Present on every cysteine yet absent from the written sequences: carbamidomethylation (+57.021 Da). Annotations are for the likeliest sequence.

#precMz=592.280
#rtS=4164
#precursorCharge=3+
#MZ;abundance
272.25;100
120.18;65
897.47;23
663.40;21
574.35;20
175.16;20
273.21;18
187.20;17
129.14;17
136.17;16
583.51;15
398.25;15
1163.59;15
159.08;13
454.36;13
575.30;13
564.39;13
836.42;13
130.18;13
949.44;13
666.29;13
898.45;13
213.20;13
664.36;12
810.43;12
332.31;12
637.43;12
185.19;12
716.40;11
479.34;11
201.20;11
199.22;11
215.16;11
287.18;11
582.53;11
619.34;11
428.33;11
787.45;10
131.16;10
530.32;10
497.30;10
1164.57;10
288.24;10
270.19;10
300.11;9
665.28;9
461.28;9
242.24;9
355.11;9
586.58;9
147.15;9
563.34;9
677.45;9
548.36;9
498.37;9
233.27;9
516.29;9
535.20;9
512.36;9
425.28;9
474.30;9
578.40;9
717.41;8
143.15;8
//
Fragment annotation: y2 (272.25), F immonium (120.18), y7 (897.47), y5 (663.40), y1 (175.16), b2 (159.08), y7 M+1 (898.45), y6 (810.43), y5++ (332.31), b6 (637.43), b6-H2O (619.34), b3-H2O (270.19), prec-H2O+++ (586.58), y4 (516.29), b9-H2O++ (474.30)
Best match: ASETTFLQSFFEDPR
Assignment confidence: 99%
Molecular formula: C80H115N19O27
Calculated mass: 1773.8210 Da
Intensity explained: 38%
Cleavages seen: 8 of 14
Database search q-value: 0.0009
Measured neutral mass: 1773.818 Da

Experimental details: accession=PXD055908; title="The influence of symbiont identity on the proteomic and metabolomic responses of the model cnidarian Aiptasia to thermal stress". This sample is of Exaiptasia diaphana origin. Conditions of this sample: material: host tissue fraction (symbionts removed). Digestion enzyme: trypsin. MS/MS on Orbitrap Fusion Lumos, fragmentation by HCD. Expect fragment mass errors of up to 0.5 m/z.